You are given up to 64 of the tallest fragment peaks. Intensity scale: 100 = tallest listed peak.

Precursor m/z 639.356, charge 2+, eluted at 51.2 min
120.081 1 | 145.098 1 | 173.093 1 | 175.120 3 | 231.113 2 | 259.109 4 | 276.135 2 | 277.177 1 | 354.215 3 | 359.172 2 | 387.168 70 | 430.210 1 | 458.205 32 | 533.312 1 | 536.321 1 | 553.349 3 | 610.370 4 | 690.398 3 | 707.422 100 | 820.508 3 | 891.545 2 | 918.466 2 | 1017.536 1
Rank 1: [-17.0265]-QFQALPGPPALR (0.99)
Modified residues: cyclisation to pyroglutamate on the N-terminus
Elemental formula: C60H92N16O15
Explained intensity: 97%
Bonds covered: 7 of 11
Source protein: Stabilizer of axonemal microtubules 5 (SAXO5, Q8NA69)
Residues: 213-224
Observed mass: 1276.697 Da
Assignments:
175.120	y1
553.349	y5
610.370	y6
707.422	y7
354.215	y7(2+)
820.508	y8
891.545	y9
259.109	b2
387.168	b3
458.205	b4
536.321	y5-NH3
690.398	y7-NH3
231.113	a2
359.172	a3
430.210	a4
276.135	int FQ
533.312	int PGPPAL
120.081	immonium F

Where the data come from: Organism: Homo sapiens. Protease for the digest: trypsin. Fragmentation used: HCD.